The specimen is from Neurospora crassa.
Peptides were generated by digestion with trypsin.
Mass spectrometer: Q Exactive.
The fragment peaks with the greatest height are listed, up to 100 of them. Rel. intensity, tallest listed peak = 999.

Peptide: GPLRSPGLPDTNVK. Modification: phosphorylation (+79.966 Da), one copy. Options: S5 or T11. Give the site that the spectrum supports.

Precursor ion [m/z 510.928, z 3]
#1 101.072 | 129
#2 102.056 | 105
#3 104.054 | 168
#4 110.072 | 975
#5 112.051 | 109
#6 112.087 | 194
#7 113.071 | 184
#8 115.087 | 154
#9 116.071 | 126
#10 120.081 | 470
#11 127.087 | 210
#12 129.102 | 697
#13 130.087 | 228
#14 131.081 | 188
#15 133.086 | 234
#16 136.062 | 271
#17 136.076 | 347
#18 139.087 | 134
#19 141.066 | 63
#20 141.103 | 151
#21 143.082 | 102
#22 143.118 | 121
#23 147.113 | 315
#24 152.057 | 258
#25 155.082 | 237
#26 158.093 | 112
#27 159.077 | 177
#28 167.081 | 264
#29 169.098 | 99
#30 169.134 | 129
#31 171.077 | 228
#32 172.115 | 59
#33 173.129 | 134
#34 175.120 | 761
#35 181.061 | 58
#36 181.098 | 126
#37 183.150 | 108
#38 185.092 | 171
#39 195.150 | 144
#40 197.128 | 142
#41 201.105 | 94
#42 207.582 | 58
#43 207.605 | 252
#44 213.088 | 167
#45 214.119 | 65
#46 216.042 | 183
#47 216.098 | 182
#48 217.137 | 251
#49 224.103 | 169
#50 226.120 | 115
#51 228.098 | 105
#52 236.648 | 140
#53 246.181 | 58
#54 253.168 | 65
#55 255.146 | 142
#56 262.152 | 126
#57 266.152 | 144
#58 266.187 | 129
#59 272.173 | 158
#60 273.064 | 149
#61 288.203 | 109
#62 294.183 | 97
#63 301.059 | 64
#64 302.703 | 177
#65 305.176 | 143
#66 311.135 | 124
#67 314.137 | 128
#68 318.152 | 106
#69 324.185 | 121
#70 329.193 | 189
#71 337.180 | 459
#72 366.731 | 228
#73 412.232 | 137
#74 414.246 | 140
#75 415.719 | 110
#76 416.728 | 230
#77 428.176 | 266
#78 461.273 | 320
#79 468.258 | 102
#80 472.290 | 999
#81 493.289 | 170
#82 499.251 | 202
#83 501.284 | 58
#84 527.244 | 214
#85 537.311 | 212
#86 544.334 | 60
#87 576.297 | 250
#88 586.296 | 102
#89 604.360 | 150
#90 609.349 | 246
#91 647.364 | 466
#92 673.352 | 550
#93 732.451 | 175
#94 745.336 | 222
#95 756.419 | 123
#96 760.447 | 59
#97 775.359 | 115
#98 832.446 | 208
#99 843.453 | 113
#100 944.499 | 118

Site = S5; peptide = GPLRS[+79.9663]PGLPDTNVK. Placement on S5 fits y6(2+) at 337.180, y4 at 461.273 and y6 at 673.352; placement on T11 does not.

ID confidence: confident
Peak identities: immonium R-NH3 at 112.09, a2 at 127.09, y1-H2O at 129.10, y1-NH3 at 130.09, y1 at 147.11, b2 at 155.08, y2 at 246.18, PDT internal at 314.14, b7-H3PO4(2+) at 324.19, y6(2+) at 337.18, PDTN internal at 428.18, y4 at 461.27, b5-H3PO4 at 493.29, b10-NH3(2+) at 527.24, y5 at 576.30, b7-H3PO4 at 647.36, y6 at 673.35, b7 at 745.34, b8-H3PO4 at 760.45, y8 at 843.45